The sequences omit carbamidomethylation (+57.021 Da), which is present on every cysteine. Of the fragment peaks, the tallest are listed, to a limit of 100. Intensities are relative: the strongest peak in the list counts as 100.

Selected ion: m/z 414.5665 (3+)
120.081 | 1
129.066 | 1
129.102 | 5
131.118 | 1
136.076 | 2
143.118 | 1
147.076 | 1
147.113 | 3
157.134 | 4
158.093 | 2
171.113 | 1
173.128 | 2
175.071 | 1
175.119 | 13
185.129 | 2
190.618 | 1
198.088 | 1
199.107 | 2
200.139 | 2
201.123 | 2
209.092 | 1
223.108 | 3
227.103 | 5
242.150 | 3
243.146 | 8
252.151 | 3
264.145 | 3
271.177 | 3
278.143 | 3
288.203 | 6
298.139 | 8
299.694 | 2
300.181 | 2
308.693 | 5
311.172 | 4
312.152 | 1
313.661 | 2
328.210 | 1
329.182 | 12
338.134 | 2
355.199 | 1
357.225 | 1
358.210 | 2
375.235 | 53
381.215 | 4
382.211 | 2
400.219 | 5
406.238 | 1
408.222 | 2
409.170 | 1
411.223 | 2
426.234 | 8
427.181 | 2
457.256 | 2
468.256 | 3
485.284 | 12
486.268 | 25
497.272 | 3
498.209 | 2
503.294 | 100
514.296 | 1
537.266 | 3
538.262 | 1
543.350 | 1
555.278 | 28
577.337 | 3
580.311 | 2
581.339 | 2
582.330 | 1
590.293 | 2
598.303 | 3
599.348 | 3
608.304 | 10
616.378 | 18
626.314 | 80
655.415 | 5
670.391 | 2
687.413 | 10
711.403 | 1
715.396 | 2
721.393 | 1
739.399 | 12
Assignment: KAEPEALQSLR (0.99)
Elemental formula: C53H92N16O18; Monoisotopic mass: 1240.6776 Da; Matched intensity: 87%; Bond coverage: 9 of 10; Measured neutral mass: 1240.678 Da; Order taken from the database: K1-A2
Peak annotations:
AL-CO internal	157.13
y1-NH3	158.09
SL-CO internal	173.13
y1	175.12
AL internal	185.13
EP-CO internal	199.11
b2	200.14
SL internal	201.12
EP-H2O internal	209.09
EP internal	227.10
LQ internal	242.15
y4-H2O^2	243.15
y4^2	252.15
y2-NH3	271.18
b5^2	278.14
y2	288.20
AEP internal	298.14
y5-NH3^2	300.18
y5^2	308.69
b3-H2O	311.17
b3-NH3	312.15
b6^2	313.66
b3	329.18
y3-H2O	357.23
y3-NH3	358.21
y3	375.24
y7-NH3^2	400.22
b4-H2O	408.22
PEAL internal	411.22
b4	426.23
AEPE internal	427.18
y8^2	457.26
y4-H2O	485.28
y4-NH3	486.27
y4	503.29
b5-H2O	537.27
b5	555.28
y5-NH3	599.35
b6-H2O	608.30
y5	616.38
b6	626.31
y6-NH3	670.39
y6	687.41
a7	711.40
b7-H2O	721.39
b7	739.40

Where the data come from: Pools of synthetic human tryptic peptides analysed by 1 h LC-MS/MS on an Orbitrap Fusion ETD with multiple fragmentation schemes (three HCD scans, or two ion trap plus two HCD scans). Recorded for this sample: run type: standard. Ions fragmented via HCD. The peptides are synthetic standards.